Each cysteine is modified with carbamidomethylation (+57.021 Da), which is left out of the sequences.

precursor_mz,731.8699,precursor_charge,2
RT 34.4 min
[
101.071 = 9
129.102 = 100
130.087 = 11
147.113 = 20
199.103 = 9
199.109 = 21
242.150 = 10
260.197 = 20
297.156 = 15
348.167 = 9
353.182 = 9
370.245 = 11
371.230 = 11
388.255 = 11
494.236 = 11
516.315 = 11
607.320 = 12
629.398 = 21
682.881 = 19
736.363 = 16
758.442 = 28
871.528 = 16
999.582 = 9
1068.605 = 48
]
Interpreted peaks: 101.071: Imm-Q, 129.102: y1-H2O, 130.087: y1-NH3, 147.113: y1, 242.150: internal-QL, 260.197: y2, 297.156: b3, 370.245: y3-H2O, 371.230: y3-NH3, 388.255: y3, 494.236: b5-H3PO4, 516.315: y4, 607.320: b6-H3PO4, 629.398: y5, 682.881: p-H3PO4^2, 736.363: b7-H3PO4, 758.442: y6, 871.528: y7, 999.582: y8, 1068.605: y9-H3PO4
Possible peptides:
#1 (-17.03)-QGKS(+79.97)QLELQQLK, 99%
Mods: cyclisation to pyroglutamate on the N-terminus and phosphorylation on S4; Chemical formula: C60H104N17O23P; Calculated mass: 1461.7229 Da; Precursor error: +1.6 ppm; Protein: Breast cancer anti-estrogen resistance protein 1 (BCAR1, P56945); Taxon: Homo sapiens; Precursor neutral mass: 1461.725 Da; Order not shown by the fragments: Q1-K3

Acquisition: Sample: Homo sapiens. HA-RelA U2OS lysates; anti-HA magnetic bead IP, RapiGest elution, trypsin digestion, TiO2 phosphopeptide enrichment; nanoLC C18 80 min gradient on Q Exactive HF, DDA top 10. The sample: strain: U2OS; material: cells; genotype: stable HA-RelA expression; treatment: etoposide; dose: 50 µM; time: 120 min; medium: DMEM with 10% FBS; extract: anti-HA RelA immunoprecipitation, TiO2 phosphopeptide enrichment. Protein cleavage by trypsin. The instrument in this experiment was Q Exactive HF; ions were fragmented by HCD.